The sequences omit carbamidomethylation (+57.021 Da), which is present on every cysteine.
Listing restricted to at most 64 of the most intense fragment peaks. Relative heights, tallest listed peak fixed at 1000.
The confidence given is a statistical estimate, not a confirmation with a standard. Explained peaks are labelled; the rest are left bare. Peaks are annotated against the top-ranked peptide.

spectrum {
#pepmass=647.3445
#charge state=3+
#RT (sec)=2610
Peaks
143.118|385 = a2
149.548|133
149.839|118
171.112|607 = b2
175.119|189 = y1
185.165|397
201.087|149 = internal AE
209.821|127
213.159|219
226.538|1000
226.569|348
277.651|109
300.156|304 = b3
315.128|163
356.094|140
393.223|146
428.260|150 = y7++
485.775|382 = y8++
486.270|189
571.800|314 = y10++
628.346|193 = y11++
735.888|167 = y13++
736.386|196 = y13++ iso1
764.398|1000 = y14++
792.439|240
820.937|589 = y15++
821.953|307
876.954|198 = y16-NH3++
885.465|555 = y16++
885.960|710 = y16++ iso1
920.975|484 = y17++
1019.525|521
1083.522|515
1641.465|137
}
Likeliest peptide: VAELGSQIGDDRPISQVR, confident
Monoisotopic mass: 1939.0123 Da; Matched intensity: 58%; Bond coverage: 10 of 17; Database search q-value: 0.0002; Order not shown by the fragments: S6-Q7, G9-D10, R12-V17

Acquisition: The specimen is from Fomitopsis pinicola. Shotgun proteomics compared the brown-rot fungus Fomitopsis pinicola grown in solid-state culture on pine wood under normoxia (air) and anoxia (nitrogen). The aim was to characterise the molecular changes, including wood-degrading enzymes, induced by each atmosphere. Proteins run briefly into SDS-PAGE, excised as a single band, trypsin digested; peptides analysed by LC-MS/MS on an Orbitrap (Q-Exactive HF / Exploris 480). Proteins were digested with trypsin. Mass spectrometer used: Orbitrap Exploris 480.